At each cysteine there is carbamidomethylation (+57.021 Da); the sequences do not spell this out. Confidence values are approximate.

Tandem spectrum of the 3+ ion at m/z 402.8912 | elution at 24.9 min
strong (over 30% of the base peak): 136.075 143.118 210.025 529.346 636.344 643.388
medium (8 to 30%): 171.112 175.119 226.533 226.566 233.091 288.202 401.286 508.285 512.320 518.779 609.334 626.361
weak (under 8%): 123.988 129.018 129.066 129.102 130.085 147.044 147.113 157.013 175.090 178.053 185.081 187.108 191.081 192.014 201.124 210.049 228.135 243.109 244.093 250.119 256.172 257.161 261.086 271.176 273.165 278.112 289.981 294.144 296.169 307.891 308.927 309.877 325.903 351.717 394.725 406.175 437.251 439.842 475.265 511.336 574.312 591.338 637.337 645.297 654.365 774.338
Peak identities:
136.075  immonium Y
143.118  a(2)
171.112  b(2)
175.119  y(1)
296.169  y(4)^2+
475.265  y(8)^2+
518.779  y(9)^2+
574.312  y(4)-NH3
591.338  y(4)
Matches:
1) GISSSALPYRR [0.85]
PTMs: none
Chemical formula: C52H87N17O16
Theoretical neutral mass: 1205.6517 Da
Share of listed intensity explained: 35%
Bonds covered: 4 of 10
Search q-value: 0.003
Neutral mass: 1205.652 Da

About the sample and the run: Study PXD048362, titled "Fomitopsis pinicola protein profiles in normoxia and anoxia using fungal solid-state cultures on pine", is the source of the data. Sample origin: Fomitopsis pinicola. Peptides were produced with trypsin as the protease. Acquisition was done on Orbitrap Exploris 480.